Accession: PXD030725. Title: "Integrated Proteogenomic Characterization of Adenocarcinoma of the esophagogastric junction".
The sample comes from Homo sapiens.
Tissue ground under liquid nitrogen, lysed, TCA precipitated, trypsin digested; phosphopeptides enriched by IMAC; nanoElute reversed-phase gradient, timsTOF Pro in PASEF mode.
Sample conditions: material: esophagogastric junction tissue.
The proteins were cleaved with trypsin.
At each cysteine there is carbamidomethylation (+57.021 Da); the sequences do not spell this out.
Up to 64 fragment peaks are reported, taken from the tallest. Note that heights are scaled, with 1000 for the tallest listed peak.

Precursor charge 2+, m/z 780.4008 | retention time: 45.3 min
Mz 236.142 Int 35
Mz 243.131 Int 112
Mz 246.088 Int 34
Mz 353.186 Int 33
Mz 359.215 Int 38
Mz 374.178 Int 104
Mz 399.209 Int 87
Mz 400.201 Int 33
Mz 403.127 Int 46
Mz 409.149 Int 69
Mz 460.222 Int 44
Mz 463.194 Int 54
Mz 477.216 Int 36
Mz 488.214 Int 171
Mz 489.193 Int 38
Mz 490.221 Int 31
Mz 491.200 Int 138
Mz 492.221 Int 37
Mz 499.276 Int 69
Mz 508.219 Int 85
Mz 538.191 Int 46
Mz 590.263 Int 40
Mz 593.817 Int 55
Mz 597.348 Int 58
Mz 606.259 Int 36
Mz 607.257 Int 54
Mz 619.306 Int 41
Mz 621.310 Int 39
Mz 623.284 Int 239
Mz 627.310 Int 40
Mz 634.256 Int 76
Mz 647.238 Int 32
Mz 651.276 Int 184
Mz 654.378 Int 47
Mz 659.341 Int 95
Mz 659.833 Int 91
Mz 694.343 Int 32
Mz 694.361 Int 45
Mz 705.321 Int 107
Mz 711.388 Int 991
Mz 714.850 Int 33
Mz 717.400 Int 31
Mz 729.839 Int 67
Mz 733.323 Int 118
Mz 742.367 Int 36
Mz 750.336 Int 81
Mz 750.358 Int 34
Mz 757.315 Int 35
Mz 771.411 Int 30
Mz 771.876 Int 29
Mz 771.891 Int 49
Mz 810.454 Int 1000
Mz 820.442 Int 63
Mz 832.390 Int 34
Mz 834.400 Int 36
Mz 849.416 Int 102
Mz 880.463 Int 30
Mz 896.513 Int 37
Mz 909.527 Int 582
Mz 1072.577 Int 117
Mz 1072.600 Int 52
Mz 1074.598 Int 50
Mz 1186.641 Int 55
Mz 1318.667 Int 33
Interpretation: LEMNYVVGGVVSHR
How sure: 0.99
PTMs: none; Elemental formula: C68H110N20O20S; Monoisotopic mass: 1558.7926 Da; Mass error: -3.6 ppm; Matched intensity: 70%; Bonds covered: 9 of 13; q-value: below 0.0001
Peaks accounted for: y8 at 810.454, y7 at 711.388, y9 at 909.527, a5 at 623.284, b5 at 651.276, b4 at 488.214, b6-NH3 at 733.323, b2 at 243.131, b3 at 374.178, b7 at 849.416, y12++ at 659.341, y3 at 399.209, internal MNYV at 508.219, b5-NH3 at 634.256, y5 at 597.348, y11++ at 593.817, y11 at 1186.641, y10 at 1072.600, precursor-NH3++ at 771.891, y6 at 654.378, y7-NH3 at 694.361, a4 at 460.222, b7-NH3 at 832.390, b6 at 750.358, y13-H2O++ at 714.850, precursor-H2O++ at 771.411